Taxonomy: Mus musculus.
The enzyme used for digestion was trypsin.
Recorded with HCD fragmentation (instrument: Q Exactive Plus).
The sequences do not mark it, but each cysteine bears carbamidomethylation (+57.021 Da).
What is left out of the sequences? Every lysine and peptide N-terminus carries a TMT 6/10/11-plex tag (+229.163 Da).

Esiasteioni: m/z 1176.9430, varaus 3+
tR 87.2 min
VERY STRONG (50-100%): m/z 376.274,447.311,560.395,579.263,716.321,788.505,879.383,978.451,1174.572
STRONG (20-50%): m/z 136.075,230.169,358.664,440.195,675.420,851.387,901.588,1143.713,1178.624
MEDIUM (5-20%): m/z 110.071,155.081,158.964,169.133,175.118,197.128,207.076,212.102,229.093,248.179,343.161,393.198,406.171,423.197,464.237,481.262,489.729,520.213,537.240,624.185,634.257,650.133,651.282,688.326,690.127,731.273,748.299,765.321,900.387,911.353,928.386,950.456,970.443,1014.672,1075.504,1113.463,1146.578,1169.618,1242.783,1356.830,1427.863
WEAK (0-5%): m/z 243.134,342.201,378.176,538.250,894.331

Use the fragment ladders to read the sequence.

From precursor m/z 1176.9430 and charge 3+, the neutral mass comes to 3527.807 Da.

y ions in order from the C-terminus, measured from water plus a proton (19.018):
y1 376.274: +357.256 = K(+229.16)
y2 447.311: +71.037 = A
y3 560.395: +113.084 = L/I
y4 675.420: +115.025 = D
y5 788.505: +113.085 = L/I
y6 901.588: +113.083 = L/I
y7 1014.672: +113.084 = L/I
y8 1143.713: +129.041 = E
y9 1242.783: +99.070 = V
y10 1356.830: +114.047 = N
y11 1427.863: +71.033 = A
MH+ exceeds the last y ion by 2100.95, corresponding to a stretch that the mass alone does not identify

The b ions, taken from the N-terminus, build up from a proton (1.007):
b1 393.198: +392.191 = M(+31.99) with the terminal +229.16
b2 464.237: +71.039 = A
b3 579.263: +115.026 = D
b4 716.321: +137.058 = H
b5 879.383: +163.062 = Y
b6 978.451: +99.068 = V
b7 1075.504: +97.053 = P
b8 1174.572: +99.068 = V

Across the two ladders, b 1174.572 to the complement of y 1427.863: 927.39 = a stretch that the mass alone does not identify

Combined: M[Dioxidation]ADHYVPV<927.39>ANVELLLDLAK. These steps give only the mass of each gap. Any L could be I.

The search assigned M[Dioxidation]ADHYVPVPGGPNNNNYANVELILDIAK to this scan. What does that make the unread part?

927.39 = PGGPNNNNY (calculated 927.383)
The peptide's calculated mass is 3527.812 Da.

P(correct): 0.90
Fragment matches:
  978.451 b6
  879.383 b5
  579.263 b3
  716.321 b4
  560.395 y3
  1174.572 b8
  447.311 y2
  376.274 y1
  788.505 y5
  230.169 cleaved tag
  675.420 y4
  851.387 a5
  901.588 y6
  1143.713 y8
  440.195 b5²⁺
  358.664 b4²⁺
  136.075 Imm-Y
  1014.672 y7
  489.729 b6²⁺
  1146.578 a8
  950.456 a6
  537.240 internal PGGPNN
  1427.863 y11
  1075.504 b7
  212.102 internal PN
  423.197 internal PGGPN
  688.326 a4
  169.133 internal VP-CO
  1169.618 y20-NH3²⁺
  1356.830 y10
  1242.783 y9
  393.198 b1
  110.071 Imm-H
  197.128 internal VP
  464.237 b2
  155.081 internal PG
  229.093 internal NN
  343.161 internal NVE
  243.134 internal EL
  538.250 b7²⁺
  342.201 internal VEL